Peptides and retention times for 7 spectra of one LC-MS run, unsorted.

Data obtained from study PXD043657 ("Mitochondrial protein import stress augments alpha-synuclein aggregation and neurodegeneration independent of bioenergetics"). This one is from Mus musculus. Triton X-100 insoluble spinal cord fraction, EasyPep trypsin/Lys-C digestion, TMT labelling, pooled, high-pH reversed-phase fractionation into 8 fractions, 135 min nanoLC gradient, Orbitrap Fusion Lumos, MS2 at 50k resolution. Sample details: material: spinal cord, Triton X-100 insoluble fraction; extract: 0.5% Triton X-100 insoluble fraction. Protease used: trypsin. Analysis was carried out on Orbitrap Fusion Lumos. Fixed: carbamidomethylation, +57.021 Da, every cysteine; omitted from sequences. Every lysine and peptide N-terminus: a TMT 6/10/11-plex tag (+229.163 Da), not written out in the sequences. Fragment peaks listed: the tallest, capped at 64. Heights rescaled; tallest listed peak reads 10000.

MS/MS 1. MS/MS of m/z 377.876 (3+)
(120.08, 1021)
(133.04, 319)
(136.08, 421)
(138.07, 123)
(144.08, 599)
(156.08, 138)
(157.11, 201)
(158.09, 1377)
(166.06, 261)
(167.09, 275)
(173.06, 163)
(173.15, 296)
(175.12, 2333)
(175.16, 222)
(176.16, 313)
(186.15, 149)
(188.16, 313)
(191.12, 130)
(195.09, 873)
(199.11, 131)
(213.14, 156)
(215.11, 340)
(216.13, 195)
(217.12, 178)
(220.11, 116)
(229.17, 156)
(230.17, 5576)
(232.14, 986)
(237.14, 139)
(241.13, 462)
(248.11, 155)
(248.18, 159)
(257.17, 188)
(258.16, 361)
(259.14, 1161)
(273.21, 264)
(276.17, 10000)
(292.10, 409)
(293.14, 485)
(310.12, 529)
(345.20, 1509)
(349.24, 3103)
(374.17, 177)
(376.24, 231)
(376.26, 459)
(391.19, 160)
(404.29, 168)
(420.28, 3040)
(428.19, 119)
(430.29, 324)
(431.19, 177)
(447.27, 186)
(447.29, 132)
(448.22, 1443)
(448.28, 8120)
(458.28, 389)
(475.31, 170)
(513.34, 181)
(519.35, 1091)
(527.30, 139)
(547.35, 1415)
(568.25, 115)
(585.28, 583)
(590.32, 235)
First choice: FAVHGDTR
Certainty: near certain
Assigned peaks: 175.12 y(1), 276.17 y(2), 391.19 y(3), 448.22 y(4), 585.28 y(5), 293.14 y(5)²⁺, 448.28 b(2), 547.35 b(3), 157.11 y(1)-H2O, 158.09 y(1)-NH3, 258.16 y(2)-H2O, 259.14 y(2)-NH3, 374.17 y(3)-NH3, 431.19 y(4)-NH3, 568.25 y(5)-NH3, 349.24 a(1), 420.28 a(2), 519.35 a(3), 167.09 internal-HG-CO, 173.06 internal-GD, 195.09 internal-HG, 237.14 internal-VH, 310.12 internal-HGD, 120.08 imm(F), 230.17 cleaved tag
RT: 30.4 min

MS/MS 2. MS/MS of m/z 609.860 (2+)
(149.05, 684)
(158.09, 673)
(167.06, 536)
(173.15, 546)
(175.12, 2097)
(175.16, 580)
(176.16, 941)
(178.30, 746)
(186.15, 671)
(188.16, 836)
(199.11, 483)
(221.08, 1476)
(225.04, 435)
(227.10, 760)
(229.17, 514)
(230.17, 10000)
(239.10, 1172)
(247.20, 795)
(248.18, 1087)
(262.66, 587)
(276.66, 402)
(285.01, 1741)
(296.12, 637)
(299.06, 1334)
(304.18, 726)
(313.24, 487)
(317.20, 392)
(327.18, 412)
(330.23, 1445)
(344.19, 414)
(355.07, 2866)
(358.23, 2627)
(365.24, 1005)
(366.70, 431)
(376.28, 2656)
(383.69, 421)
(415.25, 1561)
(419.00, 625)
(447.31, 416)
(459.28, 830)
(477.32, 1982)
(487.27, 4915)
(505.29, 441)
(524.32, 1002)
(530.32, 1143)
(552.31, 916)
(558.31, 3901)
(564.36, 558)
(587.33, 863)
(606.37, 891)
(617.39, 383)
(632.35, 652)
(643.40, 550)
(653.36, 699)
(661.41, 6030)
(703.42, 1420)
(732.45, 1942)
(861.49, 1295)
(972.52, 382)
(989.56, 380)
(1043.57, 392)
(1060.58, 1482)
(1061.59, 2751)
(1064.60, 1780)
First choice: QEAPSTK
Certainty: near certain
Assigned peaks: 376.28 y(1), 477.32 y(2), 564.36 y(3), 661.41 y(4), 732.45 y(5), 861.49 y(6), 358.23 b(1), 487.27 b(2), 558.31 b(3), 643.40 y(4)-H2O, 330.23 a(1), 459.28 a(2), 530.32 a(3), 230.17 cleaved tag
RT: 26.3 min

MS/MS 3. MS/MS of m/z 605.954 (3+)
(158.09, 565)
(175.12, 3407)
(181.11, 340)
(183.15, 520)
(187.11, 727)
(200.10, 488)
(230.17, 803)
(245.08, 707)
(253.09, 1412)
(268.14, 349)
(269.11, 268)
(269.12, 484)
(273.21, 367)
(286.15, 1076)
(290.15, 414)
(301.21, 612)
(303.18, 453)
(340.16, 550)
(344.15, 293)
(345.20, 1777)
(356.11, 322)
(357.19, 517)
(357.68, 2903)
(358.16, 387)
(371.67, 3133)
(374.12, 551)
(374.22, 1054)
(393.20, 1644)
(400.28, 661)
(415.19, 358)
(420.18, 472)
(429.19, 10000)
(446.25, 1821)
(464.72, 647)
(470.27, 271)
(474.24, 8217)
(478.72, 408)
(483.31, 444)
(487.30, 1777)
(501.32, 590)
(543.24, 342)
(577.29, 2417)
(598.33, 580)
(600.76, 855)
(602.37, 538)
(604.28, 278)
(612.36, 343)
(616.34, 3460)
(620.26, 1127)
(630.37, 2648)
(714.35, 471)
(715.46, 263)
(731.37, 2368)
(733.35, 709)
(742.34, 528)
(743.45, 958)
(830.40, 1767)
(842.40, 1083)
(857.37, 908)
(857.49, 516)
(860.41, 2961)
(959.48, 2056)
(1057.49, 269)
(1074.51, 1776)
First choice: DEMHDVEDELAQR
Certainty: near certain
Assigned peaks: 175.12 y(1), 303.18 y(2), 374.22 y(3), 487.30 y(4), 616.34 y(5), 731.37 y(6), 860.41 y(7), 959.48 y(8), 1074.51 y(9), 345.20 b(1), 474.24 b(2), 742.34 b(4), 371.67 b(4)²⁺, 857.37 b(5), 429.19 b(5)²⁺, 478.72 b(6)²⁺, 543.24 b(7)²⁺, 600.76 b(8)²⁺, 158.09 y(1)-NH3, 286.15 y(2)-NH3, 357.19 y(3)-NH3, 470.27 y(4)-NH3, 598.33 y(5)-H2O, 714.35 y(6)-NH3, 357.68 y(6)-NH3²⁺, 842.40 y(7)-H2O, 1057.49 y(9)-NH3, 420.18 b(5)-H2O²⁺, 446.25 a(2), 577.29 a(3), 200.10 internal-AQ, 245.08 internal-ED, 253.09 internal-HD, 269.11 internal-MH, 344.15 internal-DVE, 356.11 internal-EDE-H2O, 358.16 internal-DEL, 374.12 internal-EDE, 230.17 cleaved tag
Likely interfering peptide: AVTELNEPLSNEDR (3+, m/z 605.98): 290.15 y(2), 400.28 b(2), 501.32 b(3), 620.26 y(5), 630.37 b(4), 733.35 y(6), 743.45 b(5), 830.40 y(7), 857.49 b(6)
RT: 78.6 min

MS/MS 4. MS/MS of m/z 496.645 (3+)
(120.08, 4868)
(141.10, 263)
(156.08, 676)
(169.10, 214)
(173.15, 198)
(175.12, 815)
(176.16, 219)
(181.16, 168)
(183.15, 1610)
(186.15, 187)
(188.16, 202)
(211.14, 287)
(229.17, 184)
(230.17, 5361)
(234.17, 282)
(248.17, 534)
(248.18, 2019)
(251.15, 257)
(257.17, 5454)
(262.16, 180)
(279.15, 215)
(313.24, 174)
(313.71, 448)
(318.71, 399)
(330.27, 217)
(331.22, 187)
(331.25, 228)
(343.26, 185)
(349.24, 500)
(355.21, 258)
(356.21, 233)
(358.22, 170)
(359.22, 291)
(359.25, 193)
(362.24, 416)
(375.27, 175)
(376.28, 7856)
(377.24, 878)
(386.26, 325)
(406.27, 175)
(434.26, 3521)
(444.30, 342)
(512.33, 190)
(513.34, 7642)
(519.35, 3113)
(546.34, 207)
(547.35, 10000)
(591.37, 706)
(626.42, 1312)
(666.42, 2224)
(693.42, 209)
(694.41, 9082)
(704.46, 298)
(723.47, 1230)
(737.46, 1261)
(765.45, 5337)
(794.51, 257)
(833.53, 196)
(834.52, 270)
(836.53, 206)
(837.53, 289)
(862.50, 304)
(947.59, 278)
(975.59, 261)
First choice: FGLFAPIHK
Certainty: near certain
Assigned peaks: 376.28 y(1), 513.34 y(2), 257.17 y(2)²⁺, 626.42 y(3), 313.71 y(3)²⁺, 723.47 y(4), 362.24 y(4)²⁺, 794.51 y(5), 377.24 b(1), 434.26 b(2), 547.35 b(3), 694.41 b(4), 765.45 b(5), 862.50 b(6), 975.59 b(7), 359.25 y(1)-NH3, 349.24 a(1), 406.27 a(2), 519.35 a(3), 666.42 a(4), 737.46 a(5), 947.59 a(7), 141.10 internal-AP-CO, 169.10 internal-AP, 183.15 internal-PI-CO, 211.14 internal-PI, 251.15 internal-IH, 120.08 imm(F), 230.17 cleaved tag
RT: 96.2 min

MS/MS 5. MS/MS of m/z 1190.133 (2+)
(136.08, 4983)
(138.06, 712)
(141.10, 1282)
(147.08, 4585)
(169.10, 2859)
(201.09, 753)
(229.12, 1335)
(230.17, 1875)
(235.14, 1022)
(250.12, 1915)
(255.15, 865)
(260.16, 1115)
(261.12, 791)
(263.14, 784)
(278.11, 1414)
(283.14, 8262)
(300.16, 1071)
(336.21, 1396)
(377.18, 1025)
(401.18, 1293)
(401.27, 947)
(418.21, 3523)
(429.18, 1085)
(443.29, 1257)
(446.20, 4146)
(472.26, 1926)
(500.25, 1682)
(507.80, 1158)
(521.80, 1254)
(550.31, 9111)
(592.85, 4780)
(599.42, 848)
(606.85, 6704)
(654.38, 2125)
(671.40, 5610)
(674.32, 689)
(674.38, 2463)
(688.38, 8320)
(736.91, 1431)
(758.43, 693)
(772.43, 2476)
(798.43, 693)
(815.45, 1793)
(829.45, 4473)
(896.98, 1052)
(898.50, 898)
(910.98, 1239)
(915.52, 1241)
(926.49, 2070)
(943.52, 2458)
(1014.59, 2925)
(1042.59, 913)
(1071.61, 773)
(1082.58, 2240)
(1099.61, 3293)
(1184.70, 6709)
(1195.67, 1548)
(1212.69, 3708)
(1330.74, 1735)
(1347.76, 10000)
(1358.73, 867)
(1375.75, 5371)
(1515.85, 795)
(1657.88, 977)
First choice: GRLDSGQVGLYPANYVEAIQ
Certainty: near certain
Assigned peaks: 147.08 y(1), 260.16 y(2), 443.29 b(2), 671.40 b(4), 758.43 b(5), 815.45 b(6), 943.52 b(7), 1042.59 b(8), 1099.61 b(9), 1212.69 b(10), 606.85 b(10)²⁺, 1375.75 b(11), 688.38 b(11)²⁺, 736.91 b(12)²⁺, 772.43 b(13)²⁺, 1657.88 b(14), 829.45 b(14)²⁺, 910.98 b(15)²⁺, 654.38 b(4)-NH3, 798.43 b(6)-NH3, 926.49 b(7)-NH3, 1082.58 b(9)-NH3, 1195.67 b(10)-NH3, 1358.73 b(11)-NH3, 915.52 a(7), 1014.59 a(8), 1071.61 a(9), 1184.70 a(10), 1347.76 a(11), 141.10 internal-PA-CO, 169.10 internal-PA, 201.09 internal-EA, 229.12 internal-LD, 235.14 internal-YV-CO, 250.12 internal-NY-CO, 261.12 internal-YP, 263.14 internal-YV, 278.11 internal-NY, 283.14 internal-PAN, 300.16 internal-VEA, 377.18 internal-NYV, 446.20 internal-YPAN, 674.32 internal-PANYVE, 136.08 imm(Y), 230.17 cleaved tag
RT: 102.0 min

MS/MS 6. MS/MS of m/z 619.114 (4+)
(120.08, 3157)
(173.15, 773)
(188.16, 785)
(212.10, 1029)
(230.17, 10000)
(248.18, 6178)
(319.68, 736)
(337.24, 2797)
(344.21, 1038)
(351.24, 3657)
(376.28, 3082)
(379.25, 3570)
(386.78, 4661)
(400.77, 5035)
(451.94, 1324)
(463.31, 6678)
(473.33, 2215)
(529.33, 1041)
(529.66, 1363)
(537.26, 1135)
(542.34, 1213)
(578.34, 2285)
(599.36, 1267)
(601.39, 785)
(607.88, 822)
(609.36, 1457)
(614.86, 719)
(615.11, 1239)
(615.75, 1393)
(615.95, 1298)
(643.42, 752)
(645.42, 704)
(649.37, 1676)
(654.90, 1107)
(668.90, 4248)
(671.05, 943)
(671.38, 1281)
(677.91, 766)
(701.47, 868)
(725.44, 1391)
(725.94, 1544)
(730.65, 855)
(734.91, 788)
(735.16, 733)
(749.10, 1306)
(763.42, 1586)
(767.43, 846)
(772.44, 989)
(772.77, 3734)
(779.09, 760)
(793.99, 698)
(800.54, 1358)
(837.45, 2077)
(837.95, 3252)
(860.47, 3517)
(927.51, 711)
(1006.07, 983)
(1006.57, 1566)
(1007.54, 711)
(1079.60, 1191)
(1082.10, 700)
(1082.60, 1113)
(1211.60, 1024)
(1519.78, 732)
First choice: NKVPWNRLFPNADSK
Certainty: near certain
Assigned peaks: 376.28 y(1), 463.31 y(2), 578.34 y(3), 649.37 y(4), 763.42 y(5), 860.47 y(6), 1007.54 y(7), 837.45 y(12)²⁺, 344.21 b(1), 701.47 b(2), 351.24 b(2)²⁺, 800.54 b(3), 400.77 b(3)²⁺, 542.34 b(5)²⁺, 599.36 b(6)²⁺, 451.94 b(7)³⁺, 1006.07 b(13)²⁺, 671.05 b(13)³⁺, 668.90 b(7)-NH3²⁺, 725.44 b(8)-NH3²⁺, 614.86 precursor-NH3⁴⁺, 212.10 internal-PN, 120.08 imm(F), 230.17 cleaved tag, 615.11 precursor-NH3⁴⁺ M+1, 671.38 b(13)³⁺ M+1, 725.94 b(8)-NH3²⁺ M+1, 837.95 y(12)²⁺ M+1, 1006.57 b(13)²⁺ M+1
RT: 86.6 min

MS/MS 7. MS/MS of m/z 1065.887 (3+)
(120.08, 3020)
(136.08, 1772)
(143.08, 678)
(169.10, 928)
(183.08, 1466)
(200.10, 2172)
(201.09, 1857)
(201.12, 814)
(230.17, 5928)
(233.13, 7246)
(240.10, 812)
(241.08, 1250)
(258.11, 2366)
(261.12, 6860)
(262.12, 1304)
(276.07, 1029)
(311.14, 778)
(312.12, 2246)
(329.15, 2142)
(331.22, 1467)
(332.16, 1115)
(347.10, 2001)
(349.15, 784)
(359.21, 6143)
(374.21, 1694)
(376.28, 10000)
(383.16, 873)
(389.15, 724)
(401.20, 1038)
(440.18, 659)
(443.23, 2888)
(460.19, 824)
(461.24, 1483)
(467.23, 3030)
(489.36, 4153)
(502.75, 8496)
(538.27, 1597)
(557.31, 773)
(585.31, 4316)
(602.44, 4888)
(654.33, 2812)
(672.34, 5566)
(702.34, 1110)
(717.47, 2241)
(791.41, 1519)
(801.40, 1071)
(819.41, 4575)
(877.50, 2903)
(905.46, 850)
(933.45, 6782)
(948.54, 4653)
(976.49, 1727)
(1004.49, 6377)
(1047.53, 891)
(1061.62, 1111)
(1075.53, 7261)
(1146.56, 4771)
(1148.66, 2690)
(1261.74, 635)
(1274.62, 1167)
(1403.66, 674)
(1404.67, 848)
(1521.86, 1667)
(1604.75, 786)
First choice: EPESFNAAAQEAEAPYISIACDLIK
Certainty: near certain
Assigned peaks: 376.28 y(1), 489.36 y(2), 602.44 y(3), 717.47 y(4), 877.50 y(5), 948.54 y(6), 1061.62 y(7), 1148.66 y(8), 1261.74 y(9), 1521.86 y(11), 359.21 b(1), 585.31 b(3), 672.34 b(4), 819.41 b(5), 933.45 b(6), 1004.49 b(7), 1075.53 b(8), 1146.56 b(9), 1274.62 b(10), 1403.66 b(11), 654.33 b(4)-H2O, 801.40 b(5)-H2O, 331.22 a(1), 557.31 a(3), 791.41 a(5), 905.46 a(6), 976.49 a(7), 1047.53 a(8), 143.08 internal-AA, 169.10 internal-AP, 183.08 internal-EA-H2O, 200.10 internal-AQ, 201.09 internal-EA, 201.12 internal-IS, 233.13 internal-PY-CO, 240.10 internal-QE-H2O, 258.11 internal-QE, 261.12 internal-PY, 262.12 internal-FN, 276.07 internal-CD, 311.14 internal-AQE-H2O, 329.15 internal-AQE, 332.16 internal-APY, 347.10 internal-ACD, 349.15 internal-SFN, 374.21 internal-PYI, 389.15 internal-CDL, 460.19 internal-IACD, 461.24 internal-PYIS, 120.08 imm(F), 136.08 imm(Y), 230.17 cleaved tag, 1404.67 b(11) M+1
RT: 128.3 min